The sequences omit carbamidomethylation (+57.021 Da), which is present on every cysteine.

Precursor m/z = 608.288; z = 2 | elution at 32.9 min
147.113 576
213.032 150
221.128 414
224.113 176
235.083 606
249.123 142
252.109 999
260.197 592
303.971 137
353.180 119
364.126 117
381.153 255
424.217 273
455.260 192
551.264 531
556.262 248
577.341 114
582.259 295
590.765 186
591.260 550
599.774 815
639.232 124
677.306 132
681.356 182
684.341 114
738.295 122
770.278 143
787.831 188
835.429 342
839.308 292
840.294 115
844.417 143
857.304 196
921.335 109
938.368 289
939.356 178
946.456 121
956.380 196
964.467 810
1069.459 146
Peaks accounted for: 147.11 = y1 +K, 260.20 = y2 +L, 577.34 = y5 +MSV, 835.43 = y7 +EE, 964.47 = y8 +E, 551.26 = y9^2 +H, 252.11 = b2 +NH, 381.15 = b3 +E, 639.23 = b5 +EE, 770.28 = b6 +M, 857.30 = b7 +S, 956.38 = b8 +V, 1069.46 = b9 +L, 946.46 = y8-H2O, 235.08 = b2-NH3, 364.13 = b3-NH3, 839.31 = b7-H2O, 840.29 = b7-NH3, 938.37 = b8-H2O, 939.36 = b8-NH3, 224.11 = a2, 599.77 = precursor-NH3^2
Best candidate: NHEEEMSVLK
Estimated confidence: 99%
Not ruled out: none found
Modifications: none
Chemical formula: C50H82N14O19S
Intensity explained: 68%
Protein: Keratin, type I cytoskeletal 19 (KRT19, P08728)
Protein's organism: Bos taurus
Observed mass: 1214.561 Da

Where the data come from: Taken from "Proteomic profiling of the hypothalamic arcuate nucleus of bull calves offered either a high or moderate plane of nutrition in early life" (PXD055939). Sample origin: Bos taurus. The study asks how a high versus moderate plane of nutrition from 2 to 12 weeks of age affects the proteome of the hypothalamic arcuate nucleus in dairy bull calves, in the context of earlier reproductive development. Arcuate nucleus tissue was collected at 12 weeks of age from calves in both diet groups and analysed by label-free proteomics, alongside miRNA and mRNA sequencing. Experimental condition: material: hypothalamic arcuate nucleus. Digestion was done with trypsin. Peptides were fragmented with HCD and the spectra were recorded on Q Exactive HF.